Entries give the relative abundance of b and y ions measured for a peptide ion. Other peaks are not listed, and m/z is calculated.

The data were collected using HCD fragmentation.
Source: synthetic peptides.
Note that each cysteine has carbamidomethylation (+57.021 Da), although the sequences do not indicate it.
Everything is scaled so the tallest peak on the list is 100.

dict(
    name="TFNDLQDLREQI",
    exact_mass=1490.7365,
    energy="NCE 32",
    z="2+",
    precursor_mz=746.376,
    msms=[(658.388, 100, "y5"), (901.474, 95, "y7"), (773.415, 79, "y6"), (249.123, 59, "b2"), (1014.558, 57, "y8"), (1243.628, 57, "y10"), (545.304, 48, "y4"), (1129.585, 42, "y9"), (478.193, 33, "b4"), (363.166, 8, "b3"), (1103.548, 6, "b9"), (132.102, 5, "y1"), (591.277, 5, "b5"), (1232.591, 4, "b10"), (260.160, 3, "y2")]
)

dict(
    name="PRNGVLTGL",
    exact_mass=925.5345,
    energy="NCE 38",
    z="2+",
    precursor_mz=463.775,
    msms=[(524.294, 100, "b5"), (189.123, 64, "y2"), (132.102, 61, "y1"), (637.378, 54, "b6"), (425.226, 30, "b4"), (254.161, 19, "b2"), (795.447, 17, "b8"), (290.171, 14, "y3"), (738.426, 8, "b7"), (213.116, 6, "b4++"), (262.651, 6, "b5++"), (559.345, 5, "y6"), (368.204, 4, "b3"), (398.227, 3, "b8++"), (369.716, 1, "b7++"), (829.489, 1, "y8")]
)

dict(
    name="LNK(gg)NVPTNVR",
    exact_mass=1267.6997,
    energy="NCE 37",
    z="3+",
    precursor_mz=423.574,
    msms=[(586.331, 100, "y5"), (489.278, 46, "y4"), (175.119, 18, "y1"), (388.230, 14, "y3"), (293.669, 10, "y5++"), (470.272, 9, "b3"), (228.134, 7, "b2"), (584.315, 6, "b4"), (274.187, 5, "y2"), (685.399, 3, "y6"), (683.383, 2, "b5"), (799.442, 2, "y7")]
)

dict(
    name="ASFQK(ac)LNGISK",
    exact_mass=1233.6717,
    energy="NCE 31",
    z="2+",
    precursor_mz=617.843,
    msms=[(801.483, 100, "y7"), (631.377, 73, "y6"), (234.145, 58, "y2"), (518.293, 52, "y5"), (929.541, 42, "y8"), (404.250, 28, "y4"), (147.113, 22, "y1"), (538.809, 22, "y9++"), (465.274, 21, "y8++"), (1076.610, 18, "y9"), (604.309, 15, "b5"), (159.076, 14, "b2"), (434.203, 9, "b4"), (347.229, 7, "y3"), (717.393, 3, "b6"), (306.145, 2, "b3")]
)

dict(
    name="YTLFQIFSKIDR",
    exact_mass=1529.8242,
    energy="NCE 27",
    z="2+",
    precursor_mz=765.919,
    msms=[(766.413, 100, "b6"), (765.425, 26, "y6"), (633.864, 7, "y10++"), (1006.568, 6, "y8"), (878.509, 5, "y7"), (577.322, 4, "y9++"), (1153.636, 4, "y9"), (618.357, 3, "y5"), (684.388, 3, "y11++"), (175.119, 2, "y1"), (265.118, 2, "b2"), (1266.720, 2, "y10"), (378.202, 1, "b3"), (653.329, 1, "b5"), (1356.720, 1, "b11")]
)

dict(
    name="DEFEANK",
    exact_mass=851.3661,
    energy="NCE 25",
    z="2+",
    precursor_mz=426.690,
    msms=[(608.304, 100, "y5"), (245.077, 43, "b2"), (461.235, 28, "y4"), (332.193, 21, "y3"), (261.156, 9, "y2"), (304.656, 8, "y5++"), (147.113, 7, "y1"), (392.145, 4, "b3"), (737.346, 1, "y6")]
)

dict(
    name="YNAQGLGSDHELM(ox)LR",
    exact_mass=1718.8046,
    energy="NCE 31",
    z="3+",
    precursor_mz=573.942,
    msms=[(622.309, 100, "y11++"), (278.114, 64, "b2"), (721.856, 54, "y13++"), (537.256, 45, "y9++"), (349.151, 32, "b3"), (593.798, 17, "y10++"), (778.878, 17, "y14++"), (1073.504, 17, "y9"), (407.716, 12, "y6++"), (548.323, 12, "y4"), (686.338, 12, "y12++"), (704.336, 12, "b7"), (814.424, 11, "y6"), (175.119, 8, "y1"), (1243.610, 8, "y11"), (508.745, 7, "y8++"), (435.238, 6, "y3"), (929.451, 6, "y7"), (288.203, 5, "y2"), (1016.483, 5, "y8"), (465.229, 4, "y7++"), (1186.589, 2, "y10")]
)

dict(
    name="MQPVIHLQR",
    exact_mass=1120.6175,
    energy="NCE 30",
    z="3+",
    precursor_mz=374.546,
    msms=[(666.405, 100, "y5"), (553.320, 99, "y4"), (416.262, 53, "y3"), (277.164, 45, "y4++"), (765.473, 39, "y6"), (431.767, 34, "y7++"), (333.706, 31, "y5++"), (175.119, 21, "y1"), (260.106, 19, "b2"), (303.178, 19, "y2"), (383.240, 13, "y6++")]
)

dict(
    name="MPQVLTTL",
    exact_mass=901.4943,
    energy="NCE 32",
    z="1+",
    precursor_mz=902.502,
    msms=[(456.228, 100, "b4"), (357.159, 85, "b3"), (569.312, 36, "b5"), (670.359, 10, "b6"), (229.101, 7, "b2"), (233.150, 6, "y2"), (771.461, 5, "y7"), (334.197, 3, "y3"), (447.281, 1, "y4"), (546.350, 1, "y5")]
)

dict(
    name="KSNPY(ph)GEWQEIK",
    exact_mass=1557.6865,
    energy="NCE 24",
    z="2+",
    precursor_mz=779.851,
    msms=[(1229.524, 100, "y9"), (330.177, 70, "b3"), (615.266, 48, "y9++"), (672.287, 39, "y10++"), (260.197, 33, "y2"), (1299.504, 33, "b10"), (650.256, 26, "b10++"), (1343.567, 22, "y10"), (1412.588, 22, "b11"), (147.113, 21, "y1"), (715.803, 21, "y11++"), (1430.599, 21, "y11"), (216.134, 16, "b2"), (703.377, 16, "y5"), (856.324, 12, "b7"), (389.239, 10, "y3"), (1170.462, 9, "b9"), (706.798, 8, "b11++"), (1042.403, 8, "b8"), (889.441, 7, "y7"), (517.298, 6, "y4"), (585.734, 6, "b9++"), (670.260, 2, "b5")]
)

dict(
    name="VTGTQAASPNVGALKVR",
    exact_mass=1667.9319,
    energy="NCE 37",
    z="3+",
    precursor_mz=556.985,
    msms=[(643.425, 100, "y6"), (477.298, 69, "y9++"), (953.589, 61, "y9"), (742.493, 27, "y7"), (1040.621, 27, "y10"), (201.123, 26, "b2"), (520.814, 23, "y10++"), (856.536, 19, "y8"), (1111.658, 19, "y11"), (515.366, 18, "y4"), (175.119, 15, "y1"), (402.282, 15, "y3"), (586.404, 15, "y5"), (1182.695, 12, "y12"), (591.851, 11, "y12++"), (274.187, 10, "y2"), (322.216, 9, "y6++"), (556.333, 8, "y11++"), (371.750, 7, "y7++"), (428.772, 6, "y8++"), (359.193, 3, "b4"), (258.145, 2, "b3"), (258.187, 2, "y4++"), (293.705, 2, "y5++"), (487.251, 2, "b5"), (558.288, 2, "b6"), (629.325, 1, "b7"), (655.881, 1, "y13++")]
)

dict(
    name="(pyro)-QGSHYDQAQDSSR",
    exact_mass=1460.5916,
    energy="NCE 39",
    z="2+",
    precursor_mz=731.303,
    msms=[(393.152, 100, "b4"), (349.183, 67, "y3"), (906.391, 55, "y8"), (1069.454, 48, "y9"), (791.364, 37, "y7"), (671.242, 34, "b6"), (663.306, 27, "y6"), (175.119, 20, "y1"), (799.301, 16, "b7"), (556.215, 15, "b5"), (464.210, 14, "y4"), (592.269, 13, "y5"), (870.338, 8, "b8"), (262.151, 7, "y2"), (603.760, 6, "y10++"), (332.156, 5, "y6++"), (557.215, 3, "b10++"), (1113.423, 3, "b10"), (998.396, 2, "b9"), (400.154, 1, "b7++"), (647.276, 1, "y11++")]
)

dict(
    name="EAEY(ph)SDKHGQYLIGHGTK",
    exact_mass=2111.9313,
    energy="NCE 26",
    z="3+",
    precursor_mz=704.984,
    msms=[(956.933, 100, "y16++"), (770.897, 78, "y14++"), (669.867, 73, "y12++"), (892.412, 73, "y15++"), (612.346, 59, "y6"), (888.494, 50, "y8"), (605.820, 47, "y11++"), (725.430, 42, "y7"), (305.182, 38, "y3"), (499.262, 36, "y5"), (537.291, 36, "y10++"), (201.087, 32, "b2"), (727.381, 28, "y13++"), (751.303, 27, "b12++"), (1073.574, 26, "y10"), (147.113, 14, "y1"), (613.230, 12, "b10++"), (444.751, 11, "y8++"), (694.761, 11, "b11++"), (983.920, 11, "b17++"), (248.160, 8, "y2"), (330.130, 7, "b3")]
)

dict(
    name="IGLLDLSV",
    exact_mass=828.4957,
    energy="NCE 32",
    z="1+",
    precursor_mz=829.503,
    msms=[(284.197, 100, "b3"), (512.308, 89, "b5"), (171.113, 23, "b2"), (205.118, 16, "y2"), (625.392, 14, "b6"), (397.281, 12, "b4"), (712.424, 7, "b7"), (318.202, 4, "y3"), (546.313, 4, "y5"), (433.229, 3, "y4")]
)